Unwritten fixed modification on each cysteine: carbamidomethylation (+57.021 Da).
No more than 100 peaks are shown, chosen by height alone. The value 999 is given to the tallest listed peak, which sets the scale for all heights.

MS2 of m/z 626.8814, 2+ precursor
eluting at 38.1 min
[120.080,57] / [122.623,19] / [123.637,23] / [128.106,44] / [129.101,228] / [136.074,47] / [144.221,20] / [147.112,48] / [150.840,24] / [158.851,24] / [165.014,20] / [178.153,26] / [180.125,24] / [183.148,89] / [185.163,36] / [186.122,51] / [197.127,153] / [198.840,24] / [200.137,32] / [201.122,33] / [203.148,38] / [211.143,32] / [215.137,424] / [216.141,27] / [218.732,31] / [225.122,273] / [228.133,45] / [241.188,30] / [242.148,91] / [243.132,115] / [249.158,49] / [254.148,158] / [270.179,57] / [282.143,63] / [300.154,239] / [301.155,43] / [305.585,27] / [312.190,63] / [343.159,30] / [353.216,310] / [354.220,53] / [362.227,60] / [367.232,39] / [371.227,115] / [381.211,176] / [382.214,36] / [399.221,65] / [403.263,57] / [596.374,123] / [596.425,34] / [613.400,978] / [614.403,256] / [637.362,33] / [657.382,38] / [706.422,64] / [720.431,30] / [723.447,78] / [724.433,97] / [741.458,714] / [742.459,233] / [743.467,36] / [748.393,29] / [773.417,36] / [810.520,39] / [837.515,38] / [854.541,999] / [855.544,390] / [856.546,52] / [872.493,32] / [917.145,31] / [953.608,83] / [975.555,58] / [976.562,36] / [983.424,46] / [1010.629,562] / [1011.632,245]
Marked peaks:
| m/z | ion |
|---|---|
| 183.15 | internal PI-CO |
| 186.12 | y1-NH3+ |
| 201.12 | internal TV |
| 203.15 | y1+ |
| 211.14 | internal PI |
| 215.14 | a2+ |
| 216.14 | a2+ isotope |
| 225.12 | b2-H2O+ |
| 242.15 | internal IQ |
| 243.13 | b2+ |
| 270.18 | internal LGV |
| 282.14 | b3-H2O+ |
| 300.15 | b3+ |
| 301.16 | b3+ isotope |
| 312.19 | internal PIT |
| 362.23 | y6-H2O++ |
| 371.23 | a4+ |
| 381.21 | b4-H2O+ |
| 382.21 | b4-H2O+ isotope |
| 399.22 | b4+ |
| 403.26 | y3+ |
| 596.37 | y5-NH3+ |
| 613.40 | y5+ |
| 614.40 | y5+ isotope |
| 723.45 | y6-H2O+ |
| 724.43 | y6-NH3+ |
| 741.46 | y6+ |
| 742.46 | y6+ isotope |
| 743.47 | y6+ 2nd isotope |
| 837.52 | y7-NH3+ |
| 854.54 | y7+ |
| 855.54 | y7+ isotope |
| 856.55 | y7+ 2nd isotope |
| 953.61 | y8+ |
| 1010.63 | y9+ |
| 1011.63 | y9+ isotope |
Sequence: ELGVIQPITVR(+28.03) (90%)
Theoretical neutral mass: 1251.7551 Da
Cleavages seen: 7 of 10

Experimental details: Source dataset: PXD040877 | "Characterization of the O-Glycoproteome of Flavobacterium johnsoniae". Taxonomy: Flavobacterium johnsoniae UW101. Digestion of the proteins employed trypsin. Instrument of acquisition: Orbitrap Fusion Lumos.